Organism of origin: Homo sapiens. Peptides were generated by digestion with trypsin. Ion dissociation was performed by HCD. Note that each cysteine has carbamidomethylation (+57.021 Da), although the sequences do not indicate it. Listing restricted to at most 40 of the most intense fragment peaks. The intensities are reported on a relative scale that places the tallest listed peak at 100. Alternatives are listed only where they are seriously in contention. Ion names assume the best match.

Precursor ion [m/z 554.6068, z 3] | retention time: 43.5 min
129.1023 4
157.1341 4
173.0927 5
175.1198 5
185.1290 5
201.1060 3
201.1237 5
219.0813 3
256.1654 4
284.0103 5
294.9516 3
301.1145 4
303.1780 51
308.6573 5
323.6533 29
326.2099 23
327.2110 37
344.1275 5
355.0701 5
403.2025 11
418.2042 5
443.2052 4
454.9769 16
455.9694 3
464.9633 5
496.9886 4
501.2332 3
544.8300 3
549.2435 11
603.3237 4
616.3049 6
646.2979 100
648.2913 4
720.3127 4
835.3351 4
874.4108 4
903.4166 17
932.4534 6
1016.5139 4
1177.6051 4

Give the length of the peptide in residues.
A total of 15 residues.

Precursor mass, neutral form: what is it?
From (m/z − 1.00728) × 3 we get 1660.799 Da.

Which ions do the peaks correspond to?
157.1341: a2
175.1198: y1
185.1290: b2
201.1237: internal-SL
219.0813: internal-AM[Oxidation]
256.1654: b3
301.1145: internal-GQD
303.1780: y2
323.6533: y5(2+)
344.1275: internal-PMD
403.2025: b4
418.2042: y3
549.2435: y4
603.3237: b6
646.2979: y5
874.4108: y7
903.4166: b9
1016.5139: b10

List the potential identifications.
AIAM[Oxidation]SLGQDIPMDQR, probability 99%